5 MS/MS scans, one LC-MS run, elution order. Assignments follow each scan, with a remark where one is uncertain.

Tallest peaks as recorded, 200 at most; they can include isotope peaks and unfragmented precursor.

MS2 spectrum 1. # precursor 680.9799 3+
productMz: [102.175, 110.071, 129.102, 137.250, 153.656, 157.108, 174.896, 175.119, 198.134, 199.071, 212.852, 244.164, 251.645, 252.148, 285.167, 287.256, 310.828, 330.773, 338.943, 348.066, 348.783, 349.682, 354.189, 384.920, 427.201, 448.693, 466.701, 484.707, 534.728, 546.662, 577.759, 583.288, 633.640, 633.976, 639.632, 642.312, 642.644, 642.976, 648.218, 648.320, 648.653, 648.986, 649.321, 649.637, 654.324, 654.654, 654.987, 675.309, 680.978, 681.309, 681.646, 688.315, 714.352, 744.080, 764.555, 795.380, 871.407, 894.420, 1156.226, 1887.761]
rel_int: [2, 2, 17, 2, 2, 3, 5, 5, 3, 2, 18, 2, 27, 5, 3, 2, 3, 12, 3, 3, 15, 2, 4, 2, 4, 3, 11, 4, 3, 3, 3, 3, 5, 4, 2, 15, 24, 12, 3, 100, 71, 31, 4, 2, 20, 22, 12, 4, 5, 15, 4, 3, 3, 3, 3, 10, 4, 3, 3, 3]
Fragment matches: 157.108 is y1-H2O | 175.119 is y1 | 251.645 is y4++ | 252.148 is y4++ isotope | 285.167 is b2 | 354.189 is b3-H3PO4 | 534.728 is b10++ | 648.320 is precursor-H3PO4+++ | 648.653 is precursor-H3PO4+++ isotope | 648.986 is precursor-H3PO4+++ 2nd isotope | 649.321 is precursor-H3PO4+++ 3rd isotope | 675.309 is precursor-NH3+++ | 680.978 is precursor+++ | 714.352 is y6 | 795.380 is y16++ | 871.407 is b9-H3PO4
Sequences that fit:
1. RQS[Phospho]SGSATNVASTPDNRGR, 85%

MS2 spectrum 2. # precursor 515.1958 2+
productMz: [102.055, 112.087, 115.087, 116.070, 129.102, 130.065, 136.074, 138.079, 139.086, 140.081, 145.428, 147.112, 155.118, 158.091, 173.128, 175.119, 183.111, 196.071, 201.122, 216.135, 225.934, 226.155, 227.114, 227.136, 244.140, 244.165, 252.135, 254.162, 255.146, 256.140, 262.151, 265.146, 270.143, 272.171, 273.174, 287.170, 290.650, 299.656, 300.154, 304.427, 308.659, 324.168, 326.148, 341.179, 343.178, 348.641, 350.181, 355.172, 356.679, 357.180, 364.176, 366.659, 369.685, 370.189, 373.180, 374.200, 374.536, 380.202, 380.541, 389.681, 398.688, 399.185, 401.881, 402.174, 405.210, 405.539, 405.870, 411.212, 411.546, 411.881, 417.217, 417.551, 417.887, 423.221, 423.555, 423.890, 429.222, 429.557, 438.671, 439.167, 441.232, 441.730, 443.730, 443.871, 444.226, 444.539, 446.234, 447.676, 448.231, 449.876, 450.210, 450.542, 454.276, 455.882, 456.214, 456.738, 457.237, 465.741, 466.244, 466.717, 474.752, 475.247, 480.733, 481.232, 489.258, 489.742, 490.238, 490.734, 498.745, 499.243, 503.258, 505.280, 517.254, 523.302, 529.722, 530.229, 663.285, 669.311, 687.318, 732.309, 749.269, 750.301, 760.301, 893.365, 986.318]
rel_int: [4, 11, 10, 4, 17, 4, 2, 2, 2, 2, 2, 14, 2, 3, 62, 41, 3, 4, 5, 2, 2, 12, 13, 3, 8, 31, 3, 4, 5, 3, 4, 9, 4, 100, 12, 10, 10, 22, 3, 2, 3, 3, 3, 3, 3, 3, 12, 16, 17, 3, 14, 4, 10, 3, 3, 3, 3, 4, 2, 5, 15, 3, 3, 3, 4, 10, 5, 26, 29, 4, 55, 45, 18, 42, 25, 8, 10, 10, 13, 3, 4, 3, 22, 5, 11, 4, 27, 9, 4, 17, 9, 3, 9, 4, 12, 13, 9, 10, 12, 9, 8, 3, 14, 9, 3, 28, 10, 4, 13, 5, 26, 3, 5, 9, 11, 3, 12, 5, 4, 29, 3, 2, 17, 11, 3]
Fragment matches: none made
Sequences that fit: no peptide assigned

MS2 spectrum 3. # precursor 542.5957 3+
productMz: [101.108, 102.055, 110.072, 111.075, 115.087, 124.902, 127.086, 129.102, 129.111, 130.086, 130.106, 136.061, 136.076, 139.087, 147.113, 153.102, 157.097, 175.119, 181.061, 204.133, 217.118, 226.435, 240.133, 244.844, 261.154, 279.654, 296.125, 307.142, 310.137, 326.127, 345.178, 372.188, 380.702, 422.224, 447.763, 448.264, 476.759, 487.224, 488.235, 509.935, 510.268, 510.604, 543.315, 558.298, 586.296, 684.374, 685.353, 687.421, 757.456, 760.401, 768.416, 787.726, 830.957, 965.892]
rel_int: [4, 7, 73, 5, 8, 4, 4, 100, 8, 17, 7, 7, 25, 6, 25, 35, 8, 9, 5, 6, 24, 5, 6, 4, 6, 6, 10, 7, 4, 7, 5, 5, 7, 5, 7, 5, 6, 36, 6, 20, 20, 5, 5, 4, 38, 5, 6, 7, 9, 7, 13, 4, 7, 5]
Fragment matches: 101.108 is imm. K | 102.055 is imm. E | 129.102 is y1-H2O | 130.086 is y1-NH3 | 130.106 is y1-H2O isotope | 147.113 is y1 | 307.142 is y2 | 372.188 is y6-NH3++ | 380.702 is y6++ | 422.224 is y7-H3PO4++ | 487.224 is b4 | 509.935 is precursor-H3PO4+++ | 510.268 is precursor-H3PO4+++ isotope | 510.604 is precursor-H3PO4+++ 2nd isotope | 558.298 is a5 | 586.296 is b5 | 685.353 is b6 | 760.401 is y6
Sequences that fit:
1. SRNEVVT[Phospho]PEKVC[Carbamidomethyl]K, 95%

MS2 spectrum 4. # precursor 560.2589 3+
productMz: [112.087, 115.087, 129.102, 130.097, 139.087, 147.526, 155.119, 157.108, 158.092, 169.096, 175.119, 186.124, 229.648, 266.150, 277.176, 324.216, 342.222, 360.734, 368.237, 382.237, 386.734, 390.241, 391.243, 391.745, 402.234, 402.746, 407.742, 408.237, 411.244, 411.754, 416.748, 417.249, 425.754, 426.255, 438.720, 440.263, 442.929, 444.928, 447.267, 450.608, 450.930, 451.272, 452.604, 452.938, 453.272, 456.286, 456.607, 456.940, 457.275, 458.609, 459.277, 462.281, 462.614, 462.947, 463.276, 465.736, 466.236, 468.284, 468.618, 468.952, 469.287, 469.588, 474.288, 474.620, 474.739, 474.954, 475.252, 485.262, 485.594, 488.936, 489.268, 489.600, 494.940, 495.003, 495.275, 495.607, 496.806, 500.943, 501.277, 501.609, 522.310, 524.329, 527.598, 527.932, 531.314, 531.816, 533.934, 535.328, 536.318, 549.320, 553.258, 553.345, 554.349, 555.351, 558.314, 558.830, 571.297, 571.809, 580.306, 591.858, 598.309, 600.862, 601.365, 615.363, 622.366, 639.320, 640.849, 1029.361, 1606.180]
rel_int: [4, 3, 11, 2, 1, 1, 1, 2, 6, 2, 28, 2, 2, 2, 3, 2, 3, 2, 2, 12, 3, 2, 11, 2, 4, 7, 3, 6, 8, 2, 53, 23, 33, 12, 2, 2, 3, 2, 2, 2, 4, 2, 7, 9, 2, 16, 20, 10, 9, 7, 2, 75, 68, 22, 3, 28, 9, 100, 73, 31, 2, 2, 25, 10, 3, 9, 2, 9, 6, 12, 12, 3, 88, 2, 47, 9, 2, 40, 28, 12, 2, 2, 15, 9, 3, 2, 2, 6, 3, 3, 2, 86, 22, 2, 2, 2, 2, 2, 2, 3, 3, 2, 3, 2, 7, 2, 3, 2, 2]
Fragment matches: none made
Sequences that fit: unassigned

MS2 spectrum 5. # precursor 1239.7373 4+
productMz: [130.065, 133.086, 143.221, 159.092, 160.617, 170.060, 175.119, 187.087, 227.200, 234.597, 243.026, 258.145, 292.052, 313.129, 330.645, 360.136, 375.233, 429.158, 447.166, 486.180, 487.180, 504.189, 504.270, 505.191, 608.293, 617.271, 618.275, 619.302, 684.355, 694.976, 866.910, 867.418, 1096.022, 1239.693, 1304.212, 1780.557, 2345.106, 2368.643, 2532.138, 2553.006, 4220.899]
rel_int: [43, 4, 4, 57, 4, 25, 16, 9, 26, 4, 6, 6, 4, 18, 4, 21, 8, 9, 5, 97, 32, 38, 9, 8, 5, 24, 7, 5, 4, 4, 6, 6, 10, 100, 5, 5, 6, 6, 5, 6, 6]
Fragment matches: none made
Sequences that fit: not identified

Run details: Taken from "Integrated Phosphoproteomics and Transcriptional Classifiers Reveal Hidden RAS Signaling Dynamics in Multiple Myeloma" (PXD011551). Sample organism: Homo sapiens. The sample: health: multiple myeloma; strain: AMO-1; extract: phosphopeptide enrichment (Fe3+-IMAC). The sample was digested using trypsin. Precursors were fragmented using HCD; instrument: Q Exactive Plus.